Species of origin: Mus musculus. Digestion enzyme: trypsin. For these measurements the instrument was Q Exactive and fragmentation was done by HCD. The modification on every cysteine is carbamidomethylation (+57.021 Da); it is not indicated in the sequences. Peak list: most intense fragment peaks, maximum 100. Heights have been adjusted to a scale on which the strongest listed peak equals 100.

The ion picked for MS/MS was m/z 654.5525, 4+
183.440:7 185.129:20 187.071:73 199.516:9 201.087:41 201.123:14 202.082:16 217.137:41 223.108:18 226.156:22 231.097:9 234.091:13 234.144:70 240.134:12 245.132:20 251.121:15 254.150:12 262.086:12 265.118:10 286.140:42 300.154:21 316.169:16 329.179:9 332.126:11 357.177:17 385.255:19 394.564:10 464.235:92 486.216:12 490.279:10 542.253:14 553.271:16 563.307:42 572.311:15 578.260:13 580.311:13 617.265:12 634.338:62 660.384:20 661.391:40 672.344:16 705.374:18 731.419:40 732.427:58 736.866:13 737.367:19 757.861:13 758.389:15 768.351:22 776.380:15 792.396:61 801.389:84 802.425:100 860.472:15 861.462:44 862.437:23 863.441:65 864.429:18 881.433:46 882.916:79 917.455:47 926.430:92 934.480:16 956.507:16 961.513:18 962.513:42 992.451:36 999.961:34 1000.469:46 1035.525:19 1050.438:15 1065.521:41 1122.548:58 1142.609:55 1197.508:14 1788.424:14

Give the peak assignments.
y2 +SK (234.144); y4 +TE (464.235); y5 +V (563.307); y6 +A (634.338); y7 +A (705.374); y8 +P (802.425); y9 +D (917.455); y11 +PK (1142.609); y13(2+) +SN (672.344); y14(2+) +E (736.866); y15(2+) +E (801.389); y16(2+) +Y (882.916); y17(2+) +S (926.430); y18(2+) +F (999.961); b2 +GE (187.071); b3 +V (286.140); b4 +A (357.177); b5 +E (486.216); b6 +M (617.265); y15-18(2+) (792.396); internal-AE (201.087); internal-VT (201.123); internal-SN (202.082); internal-PK (226.156); internal-TE (231.097); internal-PAA (240.134); internal-EVA (300.154); internal-AEM (332.126); internal-PKDPAA (580.311); y14(2+)+i (737.367); y18(2+)+i (1000.469)

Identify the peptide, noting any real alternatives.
{"GEVAEMFSYEESNPKDPAAVTESK": "confident, 99%"}

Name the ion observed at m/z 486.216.
The signal at m/z 486.216 is annotated b5: the first 5 residues (GEVAE), charge 1+.

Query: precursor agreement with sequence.
theoretical_mz=654.5509; error=+2.5 ppm.

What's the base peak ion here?
The ion y8 accounts for m/z 802.425: the last 8 residues (PAAVTESK), charge 1+.